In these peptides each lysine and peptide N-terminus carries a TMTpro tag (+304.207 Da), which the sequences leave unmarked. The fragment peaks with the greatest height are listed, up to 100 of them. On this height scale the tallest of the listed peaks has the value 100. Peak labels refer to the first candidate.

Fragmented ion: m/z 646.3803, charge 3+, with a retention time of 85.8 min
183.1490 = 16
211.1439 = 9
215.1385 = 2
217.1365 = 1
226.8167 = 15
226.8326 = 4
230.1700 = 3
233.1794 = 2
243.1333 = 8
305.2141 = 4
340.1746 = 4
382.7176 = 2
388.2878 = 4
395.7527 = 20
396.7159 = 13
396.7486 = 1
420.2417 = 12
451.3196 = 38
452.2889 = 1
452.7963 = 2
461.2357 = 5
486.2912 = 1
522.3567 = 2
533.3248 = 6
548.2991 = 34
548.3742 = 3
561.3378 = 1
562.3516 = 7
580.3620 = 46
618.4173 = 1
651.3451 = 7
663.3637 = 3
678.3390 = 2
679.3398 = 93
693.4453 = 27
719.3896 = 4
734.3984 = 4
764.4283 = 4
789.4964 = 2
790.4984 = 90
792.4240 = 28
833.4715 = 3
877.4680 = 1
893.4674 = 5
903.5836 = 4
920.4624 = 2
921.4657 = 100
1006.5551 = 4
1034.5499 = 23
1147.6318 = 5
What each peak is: int(LP-28) = 183.1490 | int(LP) = 211.1439 | int(IE-28) = 215.1385 | int(IE) = 243.1333 | intact tag = 305.2141 | y4(2+) = 395.7527 | b1 = 420.2417 | y1 = 451.3196 | b2 = 548.2991 | y2-18 = 562.3516 | y2 = 580.3620 | a3 = 651.3451 | b3 = 679.3398 | y3 = 693.4453 | a4 = 764.4283 | y4 = 790.4984 | b4 = 792.4240 | a5 = 893.4674 | y5 = 903.5836 | b5 = 921.4657 | a6 = 1006.5551 | b6 = 1034.5499 | b7 = 1147.6318
Shortlist:
#1 DQMIEILPLEK - 0.99
Formula: C75[13C]14H151N15[15N]4O25S; Theoretical neutral mass: 1936.1200 Da; Matched intensity: 86%; Bond coverage: 10 of 10; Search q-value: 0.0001; Measured neutral mass: 1936.119 Da; Order taken from the database: none

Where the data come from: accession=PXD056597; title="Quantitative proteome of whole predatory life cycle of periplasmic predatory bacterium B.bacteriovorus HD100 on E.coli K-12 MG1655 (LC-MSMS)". The sample was sourced from Bdellovibrio bacteriovorus HD100. Sample conditions: strain: HD100 and K-12 MG1655; material: cell pellet; genotype: wild type; medium: Ca/HEPES buffer. Enzyme: trypsin. Data were collected on Orbitrap Fusion Lumos.